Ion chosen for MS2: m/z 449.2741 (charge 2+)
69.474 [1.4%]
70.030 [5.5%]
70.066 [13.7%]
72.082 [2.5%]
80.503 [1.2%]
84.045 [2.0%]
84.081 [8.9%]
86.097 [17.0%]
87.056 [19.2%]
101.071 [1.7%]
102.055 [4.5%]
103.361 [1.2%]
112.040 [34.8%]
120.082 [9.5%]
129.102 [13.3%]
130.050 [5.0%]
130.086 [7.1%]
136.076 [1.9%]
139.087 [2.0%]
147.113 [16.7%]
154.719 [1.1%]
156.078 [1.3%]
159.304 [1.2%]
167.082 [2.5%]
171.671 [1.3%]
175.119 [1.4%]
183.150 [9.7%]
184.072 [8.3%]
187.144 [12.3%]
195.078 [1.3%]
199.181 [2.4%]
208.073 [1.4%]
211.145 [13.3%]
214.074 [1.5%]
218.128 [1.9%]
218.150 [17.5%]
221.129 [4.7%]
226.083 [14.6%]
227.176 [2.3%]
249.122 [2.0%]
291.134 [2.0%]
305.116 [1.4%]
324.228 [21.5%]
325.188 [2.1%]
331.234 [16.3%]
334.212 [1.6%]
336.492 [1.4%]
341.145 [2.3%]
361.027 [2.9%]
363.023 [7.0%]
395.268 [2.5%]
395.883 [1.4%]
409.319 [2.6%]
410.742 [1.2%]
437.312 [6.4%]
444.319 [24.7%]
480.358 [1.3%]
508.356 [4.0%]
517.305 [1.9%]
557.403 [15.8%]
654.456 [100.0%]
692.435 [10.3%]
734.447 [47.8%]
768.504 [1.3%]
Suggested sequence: (+42.01)-SNPLLLAK
Probability correct: 99%
Modifications: acetylation on the N-terminus
Chemical formula: C41H72N10O12
Theoretical neutral mass: 896.5331 Da
Precursor mass error: +0.6 ppm
Intensity explained: 65%
Bond coverage: 7 of 7
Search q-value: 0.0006
Species: Verticillium dahliae
Measured neutral mass: 896.534 Da
Order taken from the database: none
Matched peaks:
y1	147.113
y2	218.150
y3	331.234
y4	444.319
y5	557.403
y6	654.456
y7	768.504
b1	130.050
b3	341.145
y1-H2O	129.102
y1-NH3	130.086
b2-H2O	226.083
a1	102.055
int. PL-CO	183.150
int. LL-CO	199.181
int. PL	211.145
int. LL	227.176
int. PLL	324.228
int. NPL	325.188
int. PLLL	437.312
imm. P	70.066
imm. K-NH3	84.081
imm. L/I	86.097
imm. N	87.056

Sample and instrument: The sample was sourced from Verticillium dahliae JR2. Experimental condition: strain: JR2; material: mycelium; medium: potato dextrose medium; time: 72 h growth; extract: GFP-Trap affinity pull-down. The digest was prepared with trypsin. Spectra from Q Exactive HF. Multiply charged fragments may be listed at their singly charged m/z, since the data were charge-deconvoluted.